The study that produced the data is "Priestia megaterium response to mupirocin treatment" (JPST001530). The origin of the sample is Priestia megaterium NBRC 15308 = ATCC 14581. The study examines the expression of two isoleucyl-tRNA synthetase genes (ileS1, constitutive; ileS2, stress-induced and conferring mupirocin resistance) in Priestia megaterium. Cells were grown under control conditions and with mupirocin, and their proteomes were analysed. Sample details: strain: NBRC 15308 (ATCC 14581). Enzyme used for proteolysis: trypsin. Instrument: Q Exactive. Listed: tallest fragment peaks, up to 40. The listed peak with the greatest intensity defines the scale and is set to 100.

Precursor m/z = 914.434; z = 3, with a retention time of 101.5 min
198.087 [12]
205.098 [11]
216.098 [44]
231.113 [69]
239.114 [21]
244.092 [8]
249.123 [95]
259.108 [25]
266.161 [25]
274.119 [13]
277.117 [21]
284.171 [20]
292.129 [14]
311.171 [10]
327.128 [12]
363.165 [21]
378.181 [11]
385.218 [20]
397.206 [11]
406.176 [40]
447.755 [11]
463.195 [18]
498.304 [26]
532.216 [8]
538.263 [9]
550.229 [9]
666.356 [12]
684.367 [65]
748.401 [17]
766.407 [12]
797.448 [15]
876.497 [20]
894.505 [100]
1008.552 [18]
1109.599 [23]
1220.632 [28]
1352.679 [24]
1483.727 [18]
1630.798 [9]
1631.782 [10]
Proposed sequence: EFFGSSQLSQFMDQTNPLGELTHK (very high)
Modifications: none; Chemical formula: C121H181N31O40S; Theoretical neutral mass: 2740.2803 Da; Cleavages seen: 12 of 23; Protein's organism: Priestia megaterium; Measured neutral mass: 2740.280 Da
Peak labels: y2 at 284.171, y3 at 385.218, y4 at 498.304, y6 at 684.367, y7 at 797.448, y8 at 894.505, y8++ at 447.755, y9 at 1008.552, y10 at 1109.599, y12 at 1352.679, y13 at 1483.727, y14 at 1630.798, b2 at 277.117, y2-H2O at 266.161, y6-H2O at 666.356, y8-H2O at 876.497, y11-NH3 at 1220.632, b2-H2O at 259.108, b3-H2O at 406.176, b4-H2O at 463.195, b5-H2O at 550.229, a2 at 249.123, internal-SQ-H2O at 198.087, internal-FG at 205.098, internal-SQ at 216.098, internal-TH at 239.114, internal-DQ at 244.092, internal-FGS-H2O at 274.119, internal-FGS at 292.129, internal-SQF at 363.165, internal-PLGE at 397.206